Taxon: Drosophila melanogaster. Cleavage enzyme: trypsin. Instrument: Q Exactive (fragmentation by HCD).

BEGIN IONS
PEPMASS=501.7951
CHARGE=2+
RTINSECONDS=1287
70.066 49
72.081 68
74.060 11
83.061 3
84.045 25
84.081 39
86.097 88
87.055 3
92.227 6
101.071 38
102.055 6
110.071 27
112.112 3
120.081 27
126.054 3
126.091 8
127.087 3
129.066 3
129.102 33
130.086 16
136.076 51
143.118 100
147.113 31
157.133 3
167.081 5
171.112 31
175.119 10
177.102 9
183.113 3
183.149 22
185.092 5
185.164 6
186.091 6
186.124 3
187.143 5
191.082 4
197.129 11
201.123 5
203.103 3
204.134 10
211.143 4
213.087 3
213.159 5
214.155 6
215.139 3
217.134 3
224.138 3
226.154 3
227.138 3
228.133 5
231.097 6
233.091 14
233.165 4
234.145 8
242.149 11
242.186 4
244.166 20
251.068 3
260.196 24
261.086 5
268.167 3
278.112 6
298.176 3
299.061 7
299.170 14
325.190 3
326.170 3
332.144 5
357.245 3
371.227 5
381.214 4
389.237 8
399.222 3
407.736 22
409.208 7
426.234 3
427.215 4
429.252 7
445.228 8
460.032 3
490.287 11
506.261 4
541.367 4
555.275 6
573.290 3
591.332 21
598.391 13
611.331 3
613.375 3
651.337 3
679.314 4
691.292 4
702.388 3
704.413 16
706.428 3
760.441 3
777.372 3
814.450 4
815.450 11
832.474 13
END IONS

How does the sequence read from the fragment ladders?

The precursor at m/z 501.7951 with charge 2+ has a neutral mass of 1001.576 Da.

Here is the y series, read from the C-terminus and starting from water plus a proton (19.018):
y1 147.113: +128.095 = K
y2 260.196: +113.083 = L/I
y3 389.237: +129.041 = E
y4 490.287: +101.050 = T
y5 591.332: +101.045 = T
y6 704.413: +113.081 = L/I
y7 832.474: +128.061 = Q
Last y -> MH+ (whole peptide): 170.11 = perhaps A + V, or G + L/I (order unknown)

b ladder, read from the N-terminal end, beginning with a proton (1.007):
b2 171.112: +170.105 = perhaps A + V, or G + L/I (order unknown)
b3 299.170: +128.058 = Q

These singly charged ions give only part of the sequence: <gap 170.105>QLTTELK. I and L are not distinguished.

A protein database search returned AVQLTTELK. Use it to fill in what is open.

170.105 = AV (calculated 170.106)
Whole peptide: calculated 1001.576 Da, measured 1001.576.

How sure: 99%
What each peak is: a2 = 143.118, immonium L/I = 86.097, immonium V = 72.081, immonium K-NH3 = 84.081, immonium Q = 101.071, y1-H2O = 129.102, b2 = 171.112, y1 = 147.113, immonium E-H2O = 84.045, y2 = 260.196, y7-H2O^2 = 407.736, y5 = 591.332, y6 = 704.413, y1-NH3 = 130.086, b3 = 299.170, y7 = 832.474, internal-QL = 242.149, immonium T = 74.060, y4 = 490.287, internal-LT-H2O = 197.129, y7-NH3 = 815.450, internal-LTTE = 445.228, y3 = 389.237, immonium E = 102.055, internal-TE = 231.097, internal-QL-CO = 214.155, internal-VQ = 228.133, internal-TT-H2O = 185.092, internal-TTE = 332.144, internal-LT-CO = 187.143, y3-H2O = 371.227, y2-H2O = 242.186, internal-TE-H2O = 213.087, internal-LT = 215.139, internal-TT = 203.103